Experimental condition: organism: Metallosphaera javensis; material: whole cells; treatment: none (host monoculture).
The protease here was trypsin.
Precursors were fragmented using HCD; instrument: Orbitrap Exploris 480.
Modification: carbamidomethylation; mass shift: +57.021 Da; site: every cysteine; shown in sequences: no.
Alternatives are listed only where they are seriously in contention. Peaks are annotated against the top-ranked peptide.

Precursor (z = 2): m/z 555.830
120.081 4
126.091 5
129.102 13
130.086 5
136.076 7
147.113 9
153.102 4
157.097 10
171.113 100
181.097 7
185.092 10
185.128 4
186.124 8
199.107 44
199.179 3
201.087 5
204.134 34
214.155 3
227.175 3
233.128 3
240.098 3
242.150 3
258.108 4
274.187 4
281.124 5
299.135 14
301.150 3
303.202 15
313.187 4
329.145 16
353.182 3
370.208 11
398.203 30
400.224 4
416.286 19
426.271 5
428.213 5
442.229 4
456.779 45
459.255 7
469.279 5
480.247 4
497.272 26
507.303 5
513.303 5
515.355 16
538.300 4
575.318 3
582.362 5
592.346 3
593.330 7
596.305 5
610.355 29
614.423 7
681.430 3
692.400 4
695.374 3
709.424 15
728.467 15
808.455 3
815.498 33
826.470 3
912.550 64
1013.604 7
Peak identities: y1-H2O at 129.102; y1-NH3 at 130.086; y1 at 147.113; int(VG) at 157.097; a2 at 171.113; b2-H2O at 181.097; int(PS) at 185.092; y2-H2O at 186.124; b2 at 199.107; y2 at 204.134; int(PSN-H2O) at 281.124; int(PSN) at 299.135; int(SNV) at 301.150; y3 at 303.202; int(NVV) at 313.187; int(PSNV) at 398.203; y4 at 416.286; int(NVVL) at 426.271; y9++ at 456.779; int(PSNVV) at 497.272; y10++ at 507.303; y5 at 515.355; b6 at 596.305; int(PSNVVL) at 610.355; y6 at 614.423; b7 at 695.374; y7 at 728.467; b8 at 808.455; y8 at 815.498; y9 at 912.550; y10 at 1013.604
What it could be:
1. PTPSNVVLVGK (99%)
Modifications: none; Share of listed intensity explained: 78%; Bonds covered: 10 of 10; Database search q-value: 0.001; Stretches of unproven order: none